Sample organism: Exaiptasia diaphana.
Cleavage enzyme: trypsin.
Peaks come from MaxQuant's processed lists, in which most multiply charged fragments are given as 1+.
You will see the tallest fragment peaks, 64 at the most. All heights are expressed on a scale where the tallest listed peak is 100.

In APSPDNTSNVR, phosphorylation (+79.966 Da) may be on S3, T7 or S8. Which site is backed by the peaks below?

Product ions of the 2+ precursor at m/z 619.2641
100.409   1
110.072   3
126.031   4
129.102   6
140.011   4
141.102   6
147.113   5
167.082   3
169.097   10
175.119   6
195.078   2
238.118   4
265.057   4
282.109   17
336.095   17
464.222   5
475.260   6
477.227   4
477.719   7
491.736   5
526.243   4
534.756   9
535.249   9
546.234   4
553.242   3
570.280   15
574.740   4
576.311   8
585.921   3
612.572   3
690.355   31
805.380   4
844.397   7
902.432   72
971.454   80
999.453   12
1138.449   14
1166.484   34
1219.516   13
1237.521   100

The site of modification is S3; the peptide is APS[Phospho]PDNTSNVR. Compatible with b3 at 336.095, y6 at 690.355 and y8 at 902.432: S3. Not compatible: T7. There is a fit between b3 at 336.095, y6 at 690.355 and y8 at 902.432 and S3, and none between b3 at 336.095, y6 at 690.355 and y8 at 902.432 and S8.

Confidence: almost certain, 99%
Fragment matches:
141.102: a2
169.097: b2
175.119: y1
238.118: b3-H3PO4
265.057: PS[Phospho] internal
336.095: b3
475.260: y4
534.756: y10-H3PO4^2
570.280: precursor-H3PO4^2
574.740: y10-H2O^2
576.311: y5
690.355: y6
805.380: y7
902.432: y8
971.454: y9-H3PO4
1166.484: y10
1237.521: precursor